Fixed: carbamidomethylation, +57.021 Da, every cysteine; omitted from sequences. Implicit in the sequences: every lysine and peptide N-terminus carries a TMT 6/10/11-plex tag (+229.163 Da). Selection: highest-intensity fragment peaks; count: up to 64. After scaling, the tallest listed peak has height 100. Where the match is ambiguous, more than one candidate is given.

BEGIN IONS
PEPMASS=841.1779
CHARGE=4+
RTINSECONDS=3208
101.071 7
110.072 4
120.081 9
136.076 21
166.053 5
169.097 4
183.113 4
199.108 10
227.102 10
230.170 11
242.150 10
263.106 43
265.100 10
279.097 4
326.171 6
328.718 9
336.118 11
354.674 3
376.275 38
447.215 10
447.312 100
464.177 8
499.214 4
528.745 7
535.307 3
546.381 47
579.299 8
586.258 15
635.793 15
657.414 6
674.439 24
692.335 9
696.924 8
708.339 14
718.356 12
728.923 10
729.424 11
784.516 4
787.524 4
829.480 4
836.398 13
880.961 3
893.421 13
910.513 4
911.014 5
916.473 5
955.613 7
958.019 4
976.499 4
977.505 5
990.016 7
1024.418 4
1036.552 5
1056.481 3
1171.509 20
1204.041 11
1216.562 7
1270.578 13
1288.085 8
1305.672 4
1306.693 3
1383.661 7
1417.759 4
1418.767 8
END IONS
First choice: DYAEQGYDVIFATTFGHM(ox)DPALQVAK, 0.99
Error: +2.5 ppm
Backbone bonds with an ion: 16 of 25
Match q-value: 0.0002
Measured neutral mass: 3360.682 Da
Order not fixed by the main ion series: D1-A3, T13-D19, P20-A21
Ion assignments: y(2) 447.312, y(3) 546.381, y(1) 376.275, y(4) 674.439, imm. Y 136.076, b(8) 1171.509, b(4) 708.339, b(9) 1270.578, b(6) 893.421, b(5) 836.398, whole tag 230.170, int. GYD 336.118, b(19)²⁺ 1204.041, int. LQ 242.150, imm. F 120.081, b(3) 579.299, b(21)²⁺ 1288.085, int. QGYD 464.177, imm. Q 101.071, y(7) 955.613, b(10) 1383.661, y(16)²⁺ 990.016, y(4)-NH3 657.414, y(15)²⁺ 916.473, y(16)-CH4SO²⁺ 958.019, y(5) 787.524, int. PA 169.097, int. YD 279.097, imm. H 110.072, y(14)²⁺ 880.961, b(7) 1056.481

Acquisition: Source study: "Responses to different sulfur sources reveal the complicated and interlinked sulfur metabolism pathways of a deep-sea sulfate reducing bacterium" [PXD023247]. The sample comes from Oceanidesulfovibrio marinus. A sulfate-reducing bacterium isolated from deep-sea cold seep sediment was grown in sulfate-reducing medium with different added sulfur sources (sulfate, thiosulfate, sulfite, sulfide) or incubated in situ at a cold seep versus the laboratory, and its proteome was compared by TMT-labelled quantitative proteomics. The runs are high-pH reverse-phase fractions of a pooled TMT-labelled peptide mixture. The sample: run type: fraction series; strain: CS1; material: cells. Proteins were subjected to digestion with trypsin. Fragmentation was carried out by HCD, with Q Exactive Plus as the instrument.